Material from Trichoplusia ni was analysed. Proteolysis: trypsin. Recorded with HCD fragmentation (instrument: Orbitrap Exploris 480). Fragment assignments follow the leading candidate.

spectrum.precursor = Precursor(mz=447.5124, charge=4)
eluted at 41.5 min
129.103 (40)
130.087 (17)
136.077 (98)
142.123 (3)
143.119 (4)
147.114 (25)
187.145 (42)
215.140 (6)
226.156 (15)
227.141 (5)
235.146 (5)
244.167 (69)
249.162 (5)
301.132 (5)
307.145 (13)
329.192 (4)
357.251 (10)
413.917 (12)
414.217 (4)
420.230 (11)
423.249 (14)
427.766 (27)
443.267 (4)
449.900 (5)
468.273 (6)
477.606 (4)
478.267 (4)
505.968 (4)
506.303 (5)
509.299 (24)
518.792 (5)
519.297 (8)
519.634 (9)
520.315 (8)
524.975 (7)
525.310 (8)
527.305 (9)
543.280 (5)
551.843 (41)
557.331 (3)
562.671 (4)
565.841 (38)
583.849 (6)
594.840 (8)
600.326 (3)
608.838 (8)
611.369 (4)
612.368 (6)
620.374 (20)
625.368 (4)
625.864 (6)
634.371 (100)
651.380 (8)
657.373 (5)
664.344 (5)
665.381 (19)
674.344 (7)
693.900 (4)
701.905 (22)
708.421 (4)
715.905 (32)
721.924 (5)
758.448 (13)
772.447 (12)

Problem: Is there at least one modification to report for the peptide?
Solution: No, none to report.

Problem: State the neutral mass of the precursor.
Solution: Using (m/z − 1.00728) × 4, the mass is 1786.020 Da.

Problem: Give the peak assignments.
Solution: 147.114 -> y1, 244.167 -> y2, 357.251 -> y3, 520.315 -> y4, 657.373 -> y5, 329.192 -> y5++, 524.975 -> y12+++, 562.671 -> y13+++, 215.140 -> b2, 427.766 -> b7++, 509.299 -> b8++, 565.841 -> b9++, 634.371 -> b10++, 423.249 -> b10+++, 715.905 -> b11++, 477.606 -> b11+++, 772.447 -> b12++, 129.103 -> y1-H2O, 130.087 -> y1-NH3, 226.156 -> y2-H2O, 227.141 -> y2-NH3, 557.331 -> b9-NH3++, 625.368 -> b10-H2O++, 625.864 -> b10-NH3++, 187.145 -> a2, 301.132 -> internal-HY, 414.217 -> internal-YLH, 136.077 -> immonium Y, 525.310 -> y12+++ M+1

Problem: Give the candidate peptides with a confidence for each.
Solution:
1. TIVIRRDYLHYLPK | very strong

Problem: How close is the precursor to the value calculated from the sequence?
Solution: By calculation the m/z is 447.5136, which means an error of -2.7 ppm.

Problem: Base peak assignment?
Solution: That peak, m/z 634.371, is b10++: the first 10 residues (TIVIRRDYLH), charge 2+.

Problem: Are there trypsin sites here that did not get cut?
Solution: Count: 2. Location: after R5 and R6.